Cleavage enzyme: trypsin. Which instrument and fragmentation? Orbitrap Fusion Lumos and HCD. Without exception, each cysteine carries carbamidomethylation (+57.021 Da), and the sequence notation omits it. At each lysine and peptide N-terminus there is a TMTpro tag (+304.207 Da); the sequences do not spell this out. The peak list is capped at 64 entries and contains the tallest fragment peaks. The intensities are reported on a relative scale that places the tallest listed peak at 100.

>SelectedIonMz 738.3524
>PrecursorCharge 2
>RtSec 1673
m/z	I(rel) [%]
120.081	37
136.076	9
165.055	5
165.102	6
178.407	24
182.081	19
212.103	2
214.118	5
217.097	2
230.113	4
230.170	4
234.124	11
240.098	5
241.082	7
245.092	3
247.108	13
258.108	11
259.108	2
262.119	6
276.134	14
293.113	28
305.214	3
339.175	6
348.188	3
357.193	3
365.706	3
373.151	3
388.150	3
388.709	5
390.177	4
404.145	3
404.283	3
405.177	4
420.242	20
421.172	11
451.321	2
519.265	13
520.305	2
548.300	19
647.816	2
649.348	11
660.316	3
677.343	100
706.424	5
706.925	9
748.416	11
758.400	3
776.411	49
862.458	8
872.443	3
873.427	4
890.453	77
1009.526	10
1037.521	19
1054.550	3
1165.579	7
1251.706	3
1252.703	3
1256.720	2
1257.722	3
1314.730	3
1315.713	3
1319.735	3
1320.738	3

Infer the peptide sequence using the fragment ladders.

The 2+ precursor ion, m/z 738.3524, has neutral mass 1474.690 Da.

Here is the b series, read from the N-terminus and starting from a proton (1.007):
b1 420.242: +419.235 = D with the terminal +304.21
b2 548.300: +128.058 = Q
b3 677.343: +129.043 = E
b4 776.411: +99.068 = V
b5 890.453: +114.042 = N
b6 1037.521: +147.068 = F
b7 1165.579: +128.058 = Q
Final b -> MH+ less water: 292.11 = a gap (could be E + Y, in either order)

Combined: DQEVNFQ<gap 292.11>. These steps give only the mass of each gap.

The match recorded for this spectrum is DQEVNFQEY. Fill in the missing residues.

The gap of 292.11 is EY, calculated 292.106.
Its calculated mass is 1474.690 Da, and the precursor gives 1474.690.

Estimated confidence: near certain
Peaks accounted for: 182.081 [y1 +Y], 420.242 [b1 +D], 548.300 [b2 +Q], 677.343 [b3 +E], 776.411 [b4 +V], 890.453 [b5 +N], 1037.521 [b6 +F], 1165.579 [b7 +Q], 293.113 [y2-H2O], 421.172 [y3-H2O], 660.316 [b3-NH3], 758.400 [b4-H2O], 872.443 [b5-H2O], 873.427 [b5-NH3], 520.305 [a2], 649.348 [a3], 748.416 [a4], 862.458 [a5], 1009.526 [a6], 214.118 [int VN], 230.113 [int QE-CO], 234.124 [int NF-CO], 240.098 [int QE-H2O], 258.108 [int QE], 262.119 [int NF], 276.134 [int FQ], 390.177 [int NFQ], 405.177 [int FQE], 120.081 [imm(F)], 136.076 [imm(Y)], 305.214 [cleaved tag]